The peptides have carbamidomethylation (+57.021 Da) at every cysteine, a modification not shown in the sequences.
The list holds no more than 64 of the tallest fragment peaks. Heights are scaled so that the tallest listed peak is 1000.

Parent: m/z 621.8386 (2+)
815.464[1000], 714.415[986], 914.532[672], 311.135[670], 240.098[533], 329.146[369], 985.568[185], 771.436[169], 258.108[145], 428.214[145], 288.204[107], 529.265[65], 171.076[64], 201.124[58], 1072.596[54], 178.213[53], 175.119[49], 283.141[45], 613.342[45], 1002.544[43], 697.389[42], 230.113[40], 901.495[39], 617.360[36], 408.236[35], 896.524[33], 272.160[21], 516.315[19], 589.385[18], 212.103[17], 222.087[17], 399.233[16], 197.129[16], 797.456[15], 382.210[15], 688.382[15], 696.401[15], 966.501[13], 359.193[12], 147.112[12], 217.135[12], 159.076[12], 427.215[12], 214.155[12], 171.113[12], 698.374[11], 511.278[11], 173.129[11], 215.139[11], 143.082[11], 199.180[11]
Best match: [Formyl]-AASAVTPTVELR
Confidence: 90%
Elemental formula: C53H91N15O19 | Precursor error: +0.9 ppm | Explained intensity: 90% | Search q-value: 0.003 | From protein: Fatty acid-binding protein, muscle (LOC113493519, A0A7E5VGA5) | Organism: Trichoplusia ni | Observed mass: 1241.663 Da
Identified fragments: 143.082 -> a2, 159.076 -> int(AS), 171.076 -> b2, 171.113 -> int(AV), 173.129 -> int(VT-CO), 175.119 -> y1, 201.124 -> int(VT), 230.113 -> a3, 240.098 -> b3-H2O, 258.108 -> b3, 272.160 -> int(AVT), 288.204 -> y2, 311.135 -> b4-H2O, 329.146 -> b4, 359.193 -> int(SAVT), 399.233 -> y3-H2O, 408.236 -> y7²⁺, 428.214 -> b5, 516.315 -> y4, 529.265 -> b6, 617.360 -> y5, 696.401 -> y6-H2O, 697.389 -> y6-NH3, 714.415 -> y6, 797.456 -> y7-H2O, 815.464 -> y7, 896.524 -> y8-H2O, 914.532 -> y8, 985.568 -> y9, 1072.596 -> y10

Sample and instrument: Species in the dataset: Spodoptera frugiperda and Trichoplusia ni. The sample: strain: High Five; material: cells; extract: tryptic peptides, high pH reversed-phase prefractionated; method: MaxQuant Andromeda peak list, HCD FTMS. Digestion was done with trypsin. Where isotope peaks gave a fragment's charge, it was converted to its singly charged m/z.